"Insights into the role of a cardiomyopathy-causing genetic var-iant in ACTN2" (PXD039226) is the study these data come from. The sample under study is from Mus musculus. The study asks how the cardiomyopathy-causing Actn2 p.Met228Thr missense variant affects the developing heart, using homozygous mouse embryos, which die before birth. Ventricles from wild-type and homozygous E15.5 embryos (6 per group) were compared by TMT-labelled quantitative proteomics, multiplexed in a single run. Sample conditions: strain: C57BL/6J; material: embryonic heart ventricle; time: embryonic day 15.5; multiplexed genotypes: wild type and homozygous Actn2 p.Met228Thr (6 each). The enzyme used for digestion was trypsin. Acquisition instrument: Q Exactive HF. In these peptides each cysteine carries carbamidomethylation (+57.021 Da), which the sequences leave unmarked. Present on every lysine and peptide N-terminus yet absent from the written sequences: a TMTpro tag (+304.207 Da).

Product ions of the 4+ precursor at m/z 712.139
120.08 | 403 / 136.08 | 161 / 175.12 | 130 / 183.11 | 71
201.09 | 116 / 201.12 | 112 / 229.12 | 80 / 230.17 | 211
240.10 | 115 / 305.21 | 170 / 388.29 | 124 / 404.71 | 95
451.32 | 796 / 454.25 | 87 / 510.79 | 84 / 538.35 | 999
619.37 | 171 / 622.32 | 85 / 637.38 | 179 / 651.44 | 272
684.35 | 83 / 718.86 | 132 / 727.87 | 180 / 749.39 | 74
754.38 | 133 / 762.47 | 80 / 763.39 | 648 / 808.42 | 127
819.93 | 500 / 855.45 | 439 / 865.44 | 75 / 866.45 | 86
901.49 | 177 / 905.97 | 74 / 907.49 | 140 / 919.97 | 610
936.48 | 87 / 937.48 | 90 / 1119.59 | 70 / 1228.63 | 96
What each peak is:
y2	538.35
y1	451.32
b11^2	763.39
b14^2	919.97
b12^2	819.93
b13^2	855.45
F immonium	120.08
y3	651.44
b10^2	727.87
intact tag	305.21
b11-H2O^2	754.38
b10-H2O^2	718.86
internal AE	201.09
internal LS	201.12
b3	622.32
b9^2	684.35
internal EV	229.12
y4-NH3	762.47
internal LS-H2O	183.11
Best match: AMDFDRDVLSALAEVEQLSK 0.99
Chemical formula: C112[13C]14H207N27[15N]4O40S; Calculated mass: 2844.5188 Da; Intensity explained: 71%; Bonds covered: 10 of 19; Taxon: Mus musculus; Measured neutral mass: 2844.527 Da; Order not fixed by the main ion series: A1-D3, F4-L9, V15-Q17